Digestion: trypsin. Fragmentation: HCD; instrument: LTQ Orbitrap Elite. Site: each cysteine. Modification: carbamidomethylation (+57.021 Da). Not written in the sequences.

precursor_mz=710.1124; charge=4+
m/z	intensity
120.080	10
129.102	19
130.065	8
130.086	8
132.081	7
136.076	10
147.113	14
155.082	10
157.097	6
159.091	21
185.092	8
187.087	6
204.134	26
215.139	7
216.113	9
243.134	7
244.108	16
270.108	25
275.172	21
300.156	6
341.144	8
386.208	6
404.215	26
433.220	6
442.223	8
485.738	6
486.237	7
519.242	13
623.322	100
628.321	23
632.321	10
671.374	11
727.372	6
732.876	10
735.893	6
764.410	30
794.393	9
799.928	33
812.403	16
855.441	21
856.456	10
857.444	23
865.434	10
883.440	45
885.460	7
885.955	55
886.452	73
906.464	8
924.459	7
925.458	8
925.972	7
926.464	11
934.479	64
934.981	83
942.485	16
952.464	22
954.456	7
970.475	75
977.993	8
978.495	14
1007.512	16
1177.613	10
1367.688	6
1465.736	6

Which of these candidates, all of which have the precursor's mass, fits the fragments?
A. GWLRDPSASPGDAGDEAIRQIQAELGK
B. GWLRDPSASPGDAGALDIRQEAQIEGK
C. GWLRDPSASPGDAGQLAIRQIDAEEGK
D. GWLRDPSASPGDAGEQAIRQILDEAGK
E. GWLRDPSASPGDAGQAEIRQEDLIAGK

D
b and y ions matched: 18 for A, 18 for B, 18 for C, 23 for D and 19 for E.

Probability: 0.99
Marked peaks:
mz,ion
129.102,y1-H2O
130.086,y1-NH3
147.113,y1
155.082,internal PG
157.097,internal PS-CO
159.091,immonium W
185.092,internal PS
204.134,y2
216.113,a2
244.108,b2
270.108,internal PGD
275.172,y3
341.144,internal PGDA
386.208,y4-H2O
404.215,y4
433.220,b8-H2O²⁺
442.223,b8²⁺
485.738,b9²⁺
486.237,b9²⁺ isotope
519.242,y5
623.322,y18³⁺
628.321,b5
632.321,y6
671.374,y12²⁺
735.893,y13²⁺
764.410,y14²⁺
794.393,b7-H2O
799.928,y15²⁺
812.403,b7
855.441,a8
857.444,y16²⁺
865.434,y25³⁺
883.440,b8
885.955,y17²⁺
886.452,y17²⁺ isotope
925.972,y18-NH3²⁺
934.479,y18²⁺
934.981,y18²⁺ isotope
952.464,b9-H2O
970.475,b9
977.993,y19²⁺
978.495,y19²⁺ isotope